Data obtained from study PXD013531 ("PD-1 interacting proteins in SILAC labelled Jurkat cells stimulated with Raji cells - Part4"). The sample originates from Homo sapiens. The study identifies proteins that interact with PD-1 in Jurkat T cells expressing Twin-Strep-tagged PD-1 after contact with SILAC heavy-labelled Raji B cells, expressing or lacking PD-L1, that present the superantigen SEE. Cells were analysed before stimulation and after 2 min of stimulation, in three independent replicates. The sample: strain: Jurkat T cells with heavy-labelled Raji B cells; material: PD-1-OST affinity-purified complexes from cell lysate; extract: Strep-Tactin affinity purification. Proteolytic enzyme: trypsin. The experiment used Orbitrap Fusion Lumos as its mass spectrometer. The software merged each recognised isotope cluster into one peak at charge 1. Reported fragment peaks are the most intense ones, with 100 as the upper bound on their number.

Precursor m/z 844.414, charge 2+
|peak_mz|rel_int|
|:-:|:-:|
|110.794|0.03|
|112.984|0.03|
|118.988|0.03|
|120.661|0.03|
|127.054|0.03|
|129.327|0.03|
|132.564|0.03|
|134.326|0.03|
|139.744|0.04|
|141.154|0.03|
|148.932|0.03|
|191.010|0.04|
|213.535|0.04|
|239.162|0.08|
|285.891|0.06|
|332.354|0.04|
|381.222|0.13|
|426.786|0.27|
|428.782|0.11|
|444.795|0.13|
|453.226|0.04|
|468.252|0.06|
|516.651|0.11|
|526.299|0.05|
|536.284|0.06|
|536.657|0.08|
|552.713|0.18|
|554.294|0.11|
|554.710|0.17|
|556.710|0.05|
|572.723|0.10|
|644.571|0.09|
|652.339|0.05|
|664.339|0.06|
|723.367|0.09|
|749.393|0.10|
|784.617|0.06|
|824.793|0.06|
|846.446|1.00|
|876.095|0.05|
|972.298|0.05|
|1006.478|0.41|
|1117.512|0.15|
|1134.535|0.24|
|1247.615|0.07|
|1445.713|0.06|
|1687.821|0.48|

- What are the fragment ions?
  * 381.22 = y3+
* 468.25 = y4+
* 652.34 = y6+
* 749.39 = y7+
* 846.45 = y8+
* 1006.48 = y9+
* 1134.54 = y10+
* 1247.62 = y11+
* 1445.71 = y13+
* 723.37 = y13++
* 554.29 = b7+
* 1117.51 = y10-NH3+
* 536.28 = b7-H2O+
* 664.34 = b8-H2O+
* 526.30 = a7+
* 1687.82 = parent+

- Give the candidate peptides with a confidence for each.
  AGGGPTLQC(cam)PPPSSPEK(+8) (prob. 0.99)

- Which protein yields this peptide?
  Membrane-bound acylglycerophosphatidylinositol O-acyltransferase MBOAT7 (MBOAT7, Q96N66), residues 272 to 288.

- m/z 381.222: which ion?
  Identity of m/z 381.222: y3+ - the last 3 residues (PEK), charge 1+.

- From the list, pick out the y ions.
  y3, y4, y6, y7, y8, y9, y10, y11 and y13.

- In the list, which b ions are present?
  b7.